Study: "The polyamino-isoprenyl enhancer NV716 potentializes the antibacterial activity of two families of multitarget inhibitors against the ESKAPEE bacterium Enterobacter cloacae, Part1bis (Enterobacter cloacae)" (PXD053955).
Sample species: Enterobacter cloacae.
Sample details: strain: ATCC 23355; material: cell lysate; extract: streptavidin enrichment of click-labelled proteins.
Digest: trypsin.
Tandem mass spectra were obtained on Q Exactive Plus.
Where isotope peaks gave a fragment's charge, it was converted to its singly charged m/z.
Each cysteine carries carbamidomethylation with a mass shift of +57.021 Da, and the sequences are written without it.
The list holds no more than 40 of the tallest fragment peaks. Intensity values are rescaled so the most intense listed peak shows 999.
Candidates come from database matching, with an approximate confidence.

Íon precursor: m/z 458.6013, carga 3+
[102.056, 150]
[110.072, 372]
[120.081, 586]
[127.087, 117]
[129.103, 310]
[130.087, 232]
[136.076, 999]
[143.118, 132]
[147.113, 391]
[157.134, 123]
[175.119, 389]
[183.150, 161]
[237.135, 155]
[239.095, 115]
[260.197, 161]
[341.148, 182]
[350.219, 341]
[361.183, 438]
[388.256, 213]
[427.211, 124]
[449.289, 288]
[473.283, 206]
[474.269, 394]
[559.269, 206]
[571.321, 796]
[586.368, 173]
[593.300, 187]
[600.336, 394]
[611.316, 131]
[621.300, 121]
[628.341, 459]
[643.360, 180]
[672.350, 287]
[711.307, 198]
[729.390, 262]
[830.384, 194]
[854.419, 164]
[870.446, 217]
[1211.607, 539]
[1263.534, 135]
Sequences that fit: {"LVHVPVTGPLGER": "uncertain, 50%", "IVHVPVTGPLGER": "uncertain, 50%"}
The I/L forms fit the peaks equally well.
Observed mass: 1372.782 Da
Interpreted peaks, assuming the first:
102.056	immonium E
110.072	immonium H
175.119	y1
350.219	b3
361.183	y3
449.289	b4
474.269	y4
571.321	y5
611.316	y6-NH3
628.341	y6
729.390	y7